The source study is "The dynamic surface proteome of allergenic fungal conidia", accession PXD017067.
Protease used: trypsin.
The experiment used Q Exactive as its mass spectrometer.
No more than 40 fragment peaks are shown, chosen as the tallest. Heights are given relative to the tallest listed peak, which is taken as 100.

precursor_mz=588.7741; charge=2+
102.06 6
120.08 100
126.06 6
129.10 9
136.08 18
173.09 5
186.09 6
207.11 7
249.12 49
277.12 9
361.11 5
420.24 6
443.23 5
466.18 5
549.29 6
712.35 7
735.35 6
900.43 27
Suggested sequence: FESTYESSVK - fairly high, 90%
Modified residues: none
Intensity explained: 84%
Bonds covered: 4 of 9
Annotated peaks:
- 102.06: E immonium
- 120.08: F immonium
- 129.10: y1-H2O
- 136.08: Y immonium
- 249.12: a2
- 277.12: b2
- 420.24: y4
- 549.29: y5
- 712.35: y6
- 900.43: y8